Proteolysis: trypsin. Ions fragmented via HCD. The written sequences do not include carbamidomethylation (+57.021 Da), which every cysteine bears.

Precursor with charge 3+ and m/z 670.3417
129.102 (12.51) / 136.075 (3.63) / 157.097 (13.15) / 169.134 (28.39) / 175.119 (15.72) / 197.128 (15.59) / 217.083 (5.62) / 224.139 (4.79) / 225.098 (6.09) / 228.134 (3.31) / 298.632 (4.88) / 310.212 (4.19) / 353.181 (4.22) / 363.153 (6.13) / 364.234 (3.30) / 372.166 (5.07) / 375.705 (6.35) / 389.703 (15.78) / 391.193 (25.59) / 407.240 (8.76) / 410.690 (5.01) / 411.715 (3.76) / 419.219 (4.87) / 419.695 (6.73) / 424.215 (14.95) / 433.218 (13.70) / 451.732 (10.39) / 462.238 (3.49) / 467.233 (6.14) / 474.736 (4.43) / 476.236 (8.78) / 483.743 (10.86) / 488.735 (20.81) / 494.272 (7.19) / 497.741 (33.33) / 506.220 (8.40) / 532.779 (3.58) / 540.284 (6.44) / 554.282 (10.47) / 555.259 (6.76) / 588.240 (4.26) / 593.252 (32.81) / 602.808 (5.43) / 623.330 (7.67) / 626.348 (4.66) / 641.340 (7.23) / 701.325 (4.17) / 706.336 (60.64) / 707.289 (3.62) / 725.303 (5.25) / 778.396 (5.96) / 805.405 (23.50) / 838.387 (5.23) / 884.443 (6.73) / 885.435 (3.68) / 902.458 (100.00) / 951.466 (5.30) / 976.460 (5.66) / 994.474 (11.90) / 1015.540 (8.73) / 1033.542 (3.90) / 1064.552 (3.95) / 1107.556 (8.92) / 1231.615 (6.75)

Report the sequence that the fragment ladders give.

The neutral mass of the precursor (m/z 670.3417, 3+) is 2008.003 Da.

From a start of water plus a proton (19.018), the y ions read from the C-terminal end:
y1 175.119: +156.101 = R
y3 391.193: +216.074 = a gap (could be D + T, or E + S, in either order)
y4 506.220: +115.027 = D
y5 593.252: +87.032 = S
y6 706.336: +113.084 = L/I
y7 805.405: +99.069 = V
y8 902.458: +97.053 = P
y9 1015.540: +113.082 = L/I
y11 1231.615: +216.075 = a gap (could be D + T, or E + S, in either order)
The whole peptide (MH+) lies 777.40 above the last y ion, matching residues not identified by this step

Reading from the N-terminal end, the b series starts at a proton (1.007):
b? 157.097: +156.090 = a gap (could be R, or G + V, in either order)
b? 407.240: +250.143 = a gap (could be H + L/I, in either order)
b? 494.272: +87.032 = S
b? 641.340: +147.068 = F
b? 778.396: +137.056 = H
b? 994.474: +216.078 = a gap (could be D + T, or E + S, in either order)
b? 1107.556: +113.082 = L/I

So far the sequence reads <gap 156.090><gap 250.143>SFH<gap 216.078>LPVLSD<gap 216.074>R, with masses in place of the unread parts. Read L as L or I.

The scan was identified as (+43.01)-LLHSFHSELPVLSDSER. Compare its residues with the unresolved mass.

- (+43.01)-L: calculated 156.090, observed 156.090
- LH: calculated 250.143, observed 250.143
- SE: calculated 216.075, observed 216.078
- SE: calculated 216.075, observed 216.074
The whole peptide comes to 2008.001 Da, against 2008.003 measured.

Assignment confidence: firm, 99%
Fragment annotation: y8+ at 902.458 | y6+ at 706.336 | b8++ at 497.741 | y5+ at 593.252 | int. PV-CO at 169.134 | y3+ at 391.193 | y7+ at 805.405 | b8-H2O++ at 488.735 | b6++ at 389.703 | y1+ at 175.119 | int. PV at 197.128 | b7-H2O++ at 424.215 | b7++ at 433.218 | b1+ at 157.097 | a1+ at 129.102 | b8+ at 994.474 | b9++ at 554.282 | y8++ at 451.732 | b9+ at 1107.556 | b3+ at 407.240 | y9+ at 1015.540 | y4+ at 506.220 | b5-H2O+ at 623.330 | b5+ at 641.340 | b4+ at 494.272 | y11+ at 1231.615 | y8-H2O+ at 884.443 | int. HS at 225.098 | b6+ at 778.396 | b8-H2O+ at 976.460 | int. SE at 217.083 | b10++ at 602.808 | int. HSF at 372.166 | int. LPV at 310.212 | y8-NH3+ at 885.435